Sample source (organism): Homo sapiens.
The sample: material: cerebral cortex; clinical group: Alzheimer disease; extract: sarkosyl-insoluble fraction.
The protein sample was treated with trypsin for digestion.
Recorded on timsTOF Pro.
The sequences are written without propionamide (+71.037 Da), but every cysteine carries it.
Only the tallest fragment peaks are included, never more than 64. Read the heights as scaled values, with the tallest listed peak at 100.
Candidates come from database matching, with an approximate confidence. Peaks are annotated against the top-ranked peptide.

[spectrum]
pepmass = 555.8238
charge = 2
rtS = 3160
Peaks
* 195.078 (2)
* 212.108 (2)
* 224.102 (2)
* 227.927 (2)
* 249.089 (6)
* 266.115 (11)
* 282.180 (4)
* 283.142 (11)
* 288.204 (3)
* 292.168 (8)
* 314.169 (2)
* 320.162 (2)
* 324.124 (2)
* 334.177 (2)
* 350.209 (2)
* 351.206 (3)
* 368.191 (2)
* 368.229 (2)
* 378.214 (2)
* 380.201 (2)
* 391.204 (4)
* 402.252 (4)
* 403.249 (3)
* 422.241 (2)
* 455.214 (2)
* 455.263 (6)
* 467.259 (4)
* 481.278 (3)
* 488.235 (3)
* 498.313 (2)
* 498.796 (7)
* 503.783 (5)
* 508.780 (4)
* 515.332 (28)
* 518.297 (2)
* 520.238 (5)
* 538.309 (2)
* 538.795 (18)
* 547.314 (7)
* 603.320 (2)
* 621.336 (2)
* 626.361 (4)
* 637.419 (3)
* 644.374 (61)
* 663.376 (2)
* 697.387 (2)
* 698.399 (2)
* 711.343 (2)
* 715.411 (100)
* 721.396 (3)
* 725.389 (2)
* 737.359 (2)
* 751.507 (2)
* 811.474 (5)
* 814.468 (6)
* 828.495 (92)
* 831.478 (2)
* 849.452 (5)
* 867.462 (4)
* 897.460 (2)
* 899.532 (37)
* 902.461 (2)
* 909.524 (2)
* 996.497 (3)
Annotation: 195.078: b(2)-NH3, 266.115: b(3)-NH3, 282.180: internal PAL, 283.142: b(3), 288.204: y(2), 314.169: internal LAE, 378.214: b(4)-H2O, 467.259: b(5), 498.796: y(9)(2+), 515.332: y(4), 626.361: y(5)-H2O, 644.374: y(5), 715.411: y(6), 811.474: y(7)-NH3, 828.495: y(7), 899.532: y(8)
Interpretation: NPALAELNLR
Assignment confidence: 0.99
Competing matches: none found
Modifications: none
Theoretical neutral mass: 1109.6193 Da
Error: +12.4 ppm
Bond coverage: 7 of 9
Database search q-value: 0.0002
Organism: Homo sapiens
Termini: one end was not made by the enzyme